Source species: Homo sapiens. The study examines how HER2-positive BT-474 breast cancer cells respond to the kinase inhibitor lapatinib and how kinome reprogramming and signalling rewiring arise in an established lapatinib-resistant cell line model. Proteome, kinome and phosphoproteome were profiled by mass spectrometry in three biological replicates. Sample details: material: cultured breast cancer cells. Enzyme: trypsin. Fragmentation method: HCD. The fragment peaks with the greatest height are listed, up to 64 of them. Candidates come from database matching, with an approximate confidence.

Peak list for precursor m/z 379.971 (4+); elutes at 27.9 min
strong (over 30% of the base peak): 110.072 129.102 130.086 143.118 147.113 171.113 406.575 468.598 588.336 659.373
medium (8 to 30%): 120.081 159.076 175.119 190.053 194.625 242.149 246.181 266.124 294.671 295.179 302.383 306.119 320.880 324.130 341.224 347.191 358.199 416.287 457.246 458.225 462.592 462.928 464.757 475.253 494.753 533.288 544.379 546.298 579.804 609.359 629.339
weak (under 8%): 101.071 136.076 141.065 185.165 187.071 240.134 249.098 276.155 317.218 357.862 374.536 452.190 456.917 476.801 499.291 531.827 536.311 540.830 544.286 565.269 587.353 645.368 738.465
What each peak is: 147.113 y1 +K, 246.181 y2 +V, 317.218 y3 +A, 416.287 y4 +V, 544.379 y5 +K, 341.224 y6++ +H, 738.465 y7 +G, 476.801 y9++ +LT, 540.830 y10++ +Q, 609.359 y11++ +H, 406.575 y11+++, 468.598 y13+++ +GE, 171.113 b2 +IG, 565.269 b5 +EHQ, 129.102 y1-H2O, 130.086 y1-NH3, 531.827 y10-H2O++, 143.118 a2, 141.065 internal TG-H2O, 159.076 internal TG, 187.071 internal GE, 242.149 internal QL, 266.124 internal HQ, 306.119 internal GEH-H2O, 324.130 internal GEH, 452.190 internal GEHQ, 101.071 imm Q, 110.072 imm H
Sequence: IGEHQLTGHKVAVK, probability 99%
Mods: none | Protein: 5'-AMP-activated protein kinase catalytic subunit alpha-2 (PRKAA2, P54646) | Protein positions: 32-45 | Precursor neutral mass: 1515.855 Da | Order not fixed by the main ion series: L6-T7